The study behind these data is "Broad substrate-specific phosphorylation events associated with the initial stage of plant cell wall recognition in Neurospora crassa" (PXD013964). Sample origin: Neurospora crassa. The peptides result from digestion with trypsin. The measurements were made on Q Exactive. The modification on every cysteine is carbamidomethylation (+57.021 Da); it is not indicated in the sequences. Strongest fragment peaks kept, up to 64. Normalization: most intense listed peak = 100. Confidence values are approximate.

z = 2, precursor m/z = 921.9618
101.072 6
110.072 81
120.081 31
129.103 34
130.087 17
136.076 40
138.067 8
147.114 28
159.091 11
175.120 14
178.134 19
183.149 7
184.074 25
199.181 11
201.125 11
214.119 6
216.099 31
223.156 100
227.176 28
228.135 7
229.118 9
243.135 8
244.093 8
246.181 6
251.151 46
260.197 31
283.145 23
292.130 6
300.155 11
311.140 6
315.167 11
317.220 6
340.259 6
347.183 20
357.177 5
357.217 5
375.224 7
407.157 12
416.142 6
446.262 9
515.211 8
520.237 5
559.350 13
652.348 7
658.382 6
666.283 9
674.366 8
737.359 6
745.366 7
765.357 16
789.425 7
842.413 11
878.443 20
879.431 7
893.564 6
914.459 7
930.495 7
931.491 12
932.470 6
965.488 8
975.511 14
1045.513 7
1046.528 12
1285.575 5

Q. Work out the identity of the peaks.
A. 147.114 -> y1 +K; 260.197 -> y2 +L; 375.224 -> y3 +D; 446.262 -> y4 +A; 559.350 -> y5 +L; 674.366 -> y6 +D; 965.488 -> y8 +YQ; 251.151 -> b2 +HI; 666.283 -> b6; 765.357 -> b7 +V; 878.443 -> b8 +I; 129.103 -> y1-H2O; 130.087 -> y1-NH3; 357.217 -> y3-H2O; 347.183 -> b3-H2O; 223.156 -> a2; 737.359 -> a7; 201.125 -> int(DL-CO); 216.099 -> int(QD-CO); 228.135 -> int(IN); 229.118 -> int(DL); 244.093 -> int(QD); 292.130 -> int(YQ); 300.155 -> int(DLA); 357.177 -> int(QDL); 407.157 -> int(YQD); 416.142 -> int(NADD); 101.072 -> imm. Q; 110.072 -> imm. H; 136.076 -> imm. Y

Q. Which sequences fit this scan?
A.
  HINADDVIYQDLADLK | 99%

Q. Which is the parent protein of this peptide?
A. Amidophosphoribosyltransferase (ad-7, F5HFP2), residues 439 to 454.

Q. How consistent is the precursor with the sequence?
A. The calculated m/z is 921.9652, so the error is -3.7 ppm.

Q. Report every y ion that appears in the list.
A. y1, y2, y3, y4, y5, y6 and y8.